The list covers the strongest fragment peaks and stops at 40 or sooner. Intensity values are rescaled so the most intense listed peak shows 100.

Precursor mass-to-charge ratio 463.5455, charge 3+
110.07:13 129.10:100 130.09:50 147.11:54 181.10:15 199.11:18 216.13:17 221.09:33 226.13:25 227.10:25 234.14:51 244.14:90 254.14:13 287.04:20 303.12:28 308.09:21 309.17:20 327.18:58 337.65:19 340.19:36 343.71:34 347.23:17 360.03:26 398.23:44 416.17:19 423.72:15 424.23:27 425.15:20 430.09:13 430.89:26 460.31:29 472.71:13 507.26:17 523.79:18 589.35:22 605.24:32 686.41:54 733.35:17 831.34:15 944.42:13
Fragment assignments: 147.11 is y1, 234.14 is y2, 347.23 is y3, 460.31 is y4, 589.35 is y5, 686.41 is y6, 343.71 is y6 2+, 244.14 is b2, 425.15 is b3, 129.10 is y1-H2O, 130.09 is y1-NH3, 216.13 is y2-H2O, 226.13 is b2-H2O, 327.18 is b3-H3PO4, 424.23 is b4-H3PO4, 605.24 is b5-H3PO4, 303.12 is b5-H3PO4 2+, 831.34 is b7-H3PO4, 416.17 is b7-H3PO4 2+, 944.42 is b8-H3PO4, 472.71 is b8-H3PO4 2+, 430.89 is precursor-H3PO4 3+, 199.11 is int PE-CO, 227.10 is int PE, 340.19 is int PEL
Leading candidate: RST[Phospho]PT[Phospho]PELISK [very likely]; alternatively RS[Phospho]TPT[Phospho]PELISK [long shot]
Too few site-determining ions to place the modification firmly.
Chemical formula: C53H95N15O24P2
Monoisotopic mass: 1387.6150 Da
Explained intensity: 74%
Cleavages seen: 8 of 10
Observed mass: 1387.615 Da
Residues the ladder does not order: R1-S2, P4-T5

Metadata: The study covers Macaca mulatta and Rattus norvegicus. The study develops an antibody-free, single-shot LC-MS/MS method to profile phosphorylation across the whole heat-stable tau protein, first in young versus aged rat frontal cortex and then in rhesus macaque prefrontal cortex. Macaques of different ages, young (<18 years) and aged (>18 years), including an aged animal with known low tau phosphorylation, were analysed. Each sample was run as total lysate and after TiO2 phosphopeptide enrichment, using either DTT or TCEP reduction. Experimental condition: material: dorsolateral prefrontal cortex; time: 25.3 years of age; age group: aged; extract: heat-stable fraction, TiO2 phosphopeptide enrichment. Protease for the digest: trypsin. Which instrument? Q Exactive.